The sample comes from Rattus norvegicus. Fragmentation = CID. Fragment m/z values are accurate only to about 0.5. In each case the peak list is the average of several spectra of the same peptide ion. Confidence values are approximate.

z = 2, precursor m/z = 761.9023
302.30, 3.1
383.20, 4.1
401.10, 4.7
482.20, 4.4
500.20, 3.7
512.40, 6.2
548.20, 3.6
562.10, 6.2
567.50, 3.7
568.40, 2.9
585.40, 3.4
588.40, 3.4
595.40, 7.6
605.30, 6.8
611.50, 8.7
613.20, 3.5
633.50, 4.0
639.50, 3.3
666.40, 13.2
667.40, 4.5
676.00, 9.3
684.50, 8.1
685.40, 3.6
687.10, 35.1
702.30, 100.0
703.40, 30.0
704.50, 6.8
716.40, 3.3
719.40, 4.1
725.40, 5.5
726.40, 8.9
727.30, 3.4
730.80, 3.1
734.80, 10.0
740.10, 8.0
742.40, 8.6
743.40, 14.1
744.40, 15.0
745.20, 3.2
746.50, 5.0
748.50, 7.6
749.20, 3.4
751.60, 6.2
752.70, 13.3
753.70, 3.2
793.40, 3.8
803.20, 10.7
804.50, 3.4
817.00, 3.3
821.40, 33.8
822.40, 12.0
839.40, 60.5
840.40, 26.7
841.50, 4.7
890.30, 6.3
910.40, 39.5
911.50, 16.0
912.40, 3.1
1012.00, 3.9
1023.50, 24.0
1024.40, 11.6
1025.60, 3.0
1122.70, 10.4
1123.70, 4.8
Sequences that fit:
1) TAEVVLAHPGGGSTAR (confidence 0.99)
Modified residues: none
Formula: C64H107N21O22
Theoretical neutral mass: 1521.7900 Da
Explained intensity: 66%
Bond coverage: 9 of 15
Order taken from the database: T1-A2, G11-R16
Peak annotations: 383.20 (b4-H2O), 401.10 (b4), 482.20 (b5-H2O), 500.20 (b5), 548.20 (y6), 585.40 (a6), 595.40 (b6-H2O), 605.30 (y7), 611.50 (y13++), 666.40 (b7-H2O), 667.40 (b7-H2O iso1), 676.00 (y14++), 684.50 (b7), 685.40 (b7 iso1), 702.30 (y8), 703.40 (y8 iso1), 752.70 (parent-H2O++), 793.40 (a8), 821.40 (b8), 839.40 (y9), 840.40 (y9 iso1), 910.40 (y10), 911.50 (y10 iso1), 1023.50 (y11), 1024.40 (y11 iso1), 1122.70 (y12), 1123.70 (y12 iso1)